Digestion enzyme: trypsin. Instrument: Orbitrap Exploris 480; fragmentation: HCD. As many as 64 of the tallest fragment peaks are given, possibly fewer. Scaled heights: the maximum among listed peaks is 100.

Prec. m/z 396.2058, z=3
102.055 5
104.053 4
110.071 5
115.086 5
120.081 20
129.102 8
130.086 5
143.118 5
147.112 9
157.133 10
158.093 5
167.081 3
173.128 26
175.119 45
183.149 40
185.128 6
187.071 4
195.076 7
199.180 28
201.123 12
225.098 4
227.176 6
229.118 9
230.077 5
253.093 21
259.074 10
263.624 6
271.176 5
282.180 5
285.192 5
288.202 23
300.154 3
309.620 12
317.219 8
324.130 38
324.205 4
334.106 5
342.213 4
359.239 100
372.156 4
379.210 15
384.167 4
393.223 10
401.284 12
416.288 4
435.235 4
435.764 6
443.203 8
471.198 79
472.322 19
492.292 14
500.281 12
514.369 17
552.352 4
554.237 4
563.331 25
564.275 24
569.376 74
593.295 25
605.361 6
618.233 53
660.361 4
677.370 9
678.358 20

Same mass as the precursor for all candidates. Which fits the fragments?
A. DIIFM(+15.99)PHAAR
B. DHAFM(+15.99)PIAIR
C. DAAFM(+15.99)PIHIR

The answer is B, DHAFM(+15.99)PIAIR. The b and y ion matches total 2 for A, 11 for B and 3 for C.

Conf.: 99%
Fragment ions:
359.239 → y_3
471.198 → b_4
569.376 → y_5
618.233 → b_5
175.119 → y_1
324.130 → b_3
288.202 → y_2
253.093 → b_2
120.081 → imm F
472.322 → y_4
309.620 → b_5++
157.133 → IA-CO internal
443.203 → a_4
185.128 → IA internal
285.192 → y_5++
110.071 → imm H
158.093 → y_1-NH3
282.180 → PIA internal
271.176 → y_2-NH3
342.213 → y_3-NH3
552.352 → y_5-NH3
104.053 → imm M
554.237 → b_5-CH4SO
225.098 → a_2